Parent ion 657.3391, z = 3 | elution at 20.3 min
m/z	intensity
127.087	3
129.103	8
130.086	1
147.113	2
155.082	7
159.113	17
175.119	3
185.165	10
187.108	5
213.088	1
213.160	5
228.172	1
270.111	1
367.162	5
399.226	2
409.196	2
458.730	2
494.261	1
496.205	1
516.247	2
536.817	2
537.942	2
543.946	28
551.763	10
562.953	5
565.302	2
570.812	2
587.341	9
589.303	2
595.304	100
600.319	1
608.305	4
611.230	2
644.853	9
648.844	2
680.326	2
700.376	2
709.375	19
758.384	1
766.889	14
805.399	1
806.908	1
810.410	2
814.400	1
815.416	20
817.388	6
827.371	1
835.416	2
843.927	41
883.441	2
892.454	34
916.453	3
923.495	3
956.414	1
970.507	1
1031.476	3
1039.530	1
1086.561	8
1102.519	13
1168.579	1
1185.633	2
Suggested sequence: SVPGPDEDTATIAVQSARR
Chance of being right: 85%
Other candidates: SVPGPDEDTATISVQAARR, probability 15%
Modified residues: none; Formula: C81H136N26O31; Share of listed intensity explained: 69%; Bonds covered: 9 of 18; Protein match: Hydroxymethylglutaryl-CoA synthase (MMP1211, Q6LXY3); Position in protein: 44-62; Precursor neutral mass: 1968.995 Da
Assignments (first sequence):
175.119  y1 +R
536.817  y10++
587.341  y11++ +T
644.853  y12++ +D
709.375  y13++ +E
766.889  y14++ +D
815.416  y15++ +P
843.927  y16++ +G
562.953  y16+++
892.454  y17++ +P
595.304  y17+++
187.108  b2 +SV
600.319  y5-NH3
700.376  y13-H2O++
806.908  y15-NH3++
835.416  y16-NH3++
883.441  y17-H2O++
159.113  a2
127.087  internal PG-CO
155.082  internal PG
213.088  internal PD
270.111  internal GPD
367.162  internal PGPD
496.205  internal PGPDE
611.230  internal PGPDED
Likely interfering peptide: VIADVHDAFAEK, charge 2, m/z 657.84; its peaks: y1 147.113, b2 213.160, b4 399.226, y4 494.261, y5 565.302, y6 680.326, y7 817.388, y8 916.453, y9 1031.476, b10 1039.530, y10 1102.519

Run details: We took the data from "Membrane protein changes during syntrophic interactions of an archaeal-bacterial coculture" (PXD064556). Species listed for the study: Nitratidesulfovibrio vulgaris str. Hildenborough and Methanococcus maripaludis S2. The peptides come from proteins digested with trypsin. Fragmentation was carried out by HCD, with Orbitrap Exploris 480 as the instrument.